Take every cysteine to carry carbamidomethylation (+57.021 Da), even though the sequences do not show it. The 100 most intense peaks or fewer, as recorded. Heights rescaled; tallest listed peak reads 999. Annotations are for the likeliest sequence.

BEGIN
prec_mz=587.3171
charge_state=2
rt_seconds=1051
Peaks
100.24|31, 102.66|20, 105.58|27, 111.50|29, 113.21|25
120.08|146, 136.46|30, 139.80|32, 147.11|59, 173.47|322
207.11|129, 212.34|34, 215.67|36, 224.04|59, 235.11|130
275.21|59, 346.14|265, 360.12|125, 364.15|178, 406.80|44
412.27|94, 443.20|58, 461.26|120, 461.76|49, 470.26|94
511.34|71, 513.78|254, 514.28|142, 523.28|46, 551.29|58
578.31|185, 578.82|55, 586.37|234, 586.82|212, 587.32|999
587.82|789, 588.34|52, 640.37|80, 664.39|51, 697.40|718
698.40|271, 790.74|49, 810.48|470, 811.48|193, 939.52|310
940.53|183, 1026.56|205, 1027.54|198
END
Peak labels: 120.08 -> imm. F | 147.11 -> y1+ | 207.11 -> a2+ | 235.11 -> b2+ | 275.21 -> y2+ | 346.14 -> b3-H2O+ | 364.15 -> b3+ | 412.27 -> y3+ | 461.26 -> y8-H2O++ | 461.76 -> y8-H2O++ 13C | 470.26 -> y8++ | 511.34 -> y4+ | 513.78 -> y9++ | 514.28 -> y9++ 13C | 578.31 -> precursor-H2O++ | 578.82 -> precursor-H2O++ 13C | 640.37 -> y5+ | 697.40 -> y6+ | 698.40 -> y6+ 13C | 810.48 -> y7+ | 811.48 -> y7+ 13C | 939.52 -> y8+ | 940.53 -> y8+ 13C | 1026.56 -> y9+
Hits: {"FSELGEVHKK": "99%"}
Chemical formula: C53H84N14O16
Calculated monoisotopic mass: 1172.6190 Da
Precursor error: +0.6 ppm
Backbone bonds with an ion: 9 of 9
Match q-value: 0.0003
Organism: Schizosaccharomyces japonicus
Neutral mass: 1172.620 Da

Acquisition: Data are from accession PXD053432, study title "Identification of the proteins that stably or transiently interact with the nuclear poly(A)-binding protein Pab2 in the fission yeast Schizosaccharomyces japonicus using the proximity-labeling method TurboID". The sample is from Schizosaccharomyces japonicus. Experimental condition: material: vegetative cells; genotype: Pab2-TurboID fusion; treatment: bait: Pab2-TurboID proximity labeling; extract: streptavidin enrichment of biotinylated proteins. Peptides were generated by digestion with trypsin. How were the spectra acquired? On Orbitrap Fusion, using HCD.